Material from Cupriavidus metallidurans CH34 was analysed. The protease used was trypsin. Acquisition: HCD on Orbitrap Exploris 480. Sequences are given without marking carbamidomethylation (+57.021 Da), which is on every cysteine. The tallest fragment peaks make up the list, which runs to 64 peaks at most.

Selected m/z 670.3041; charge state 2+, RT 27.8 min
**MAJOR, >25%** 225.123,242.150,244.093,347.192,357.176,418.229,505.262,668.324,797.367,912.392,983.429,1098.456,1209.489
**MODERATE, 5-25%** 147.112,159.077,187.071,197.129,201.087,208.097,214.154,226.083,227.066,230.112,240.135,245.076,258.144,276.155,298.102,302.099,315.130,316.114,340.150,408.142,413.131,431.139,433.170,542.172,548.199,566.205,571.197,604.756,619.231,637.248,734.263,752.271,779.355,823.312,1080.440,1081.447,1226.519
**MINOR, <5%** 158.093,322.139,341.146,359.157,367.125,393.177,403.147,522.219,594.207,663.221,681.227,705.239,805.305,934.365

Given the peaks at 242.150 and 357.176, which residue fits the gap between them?
The spacing comes out at 115.026. That corresponds to aspartate (D), residue mass 115.027.

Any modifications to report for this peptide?
No, nothing to report.

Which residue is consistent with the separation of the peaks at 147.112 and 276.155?
The observed gap, 129.043, agrees with the residue mass of glutamate (E), 129.043.

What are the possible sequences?
* LQDADEYSAAEK (99%)

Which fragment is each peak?
| m/z | ion |
|---|---|
| 147.112 | y1 |
| 276.155 | y2 |
| 347.192 | y3 |
| 418.229 | y4 |
| 505.262 | y5 |
| 668.324 | y6 |
| 797.367 | y7 |
| 912.392 | y8 |
| 983.429 | y9 |
| 1098.456 | y10 |
| 1226.519 | y11 |
| 242.150 | b2 |
| 357.176 | b3 |
| 258.144 | y2-H2O |
| 779.355 | y7-H2O |
| 1080.440 | y10-H2O |
| 1209.489 | y11-NH3 |
| 604.756 | y11-H2O(2+) |
| 225.123 | b2-NH3 |
| 340.150 | b3-NH3 |
| 214.154 | a2 |
| 159.077 | internal SA |
| 187.071 | internal DA |
| 201.087 | internal AE |
| 227.066 | internal DE-H2O |
| 230.112 | internal SAA |
| 244.093 | internal QD |
| 245.076 | internal DE |
| 298.102 | internal ADE-H2O |
| 302.099 | internal DAD |
| 315.130 | internal QDA |
| 316.114 | internal ADE |
| 322.139 | internal YSA |
| 359.157 | internal SAAE |
| 393.177 | internal YSAA |
| 408.142 | internal DEY |
| 431.139 | internal DADE |
| 1081.447 | y10-H2O isotope |

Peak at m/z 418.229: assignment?
That peak, m/z 418.229, is y4: the last 4 residues (AAEK), charge 1+.

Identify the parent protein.
phosphoenolpyruvate mutase (pepM, Q1LMD9), residues 284 to 295.

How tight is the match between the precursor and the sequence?
Error in ppm: -0.2 (calculated m/z 670.3042).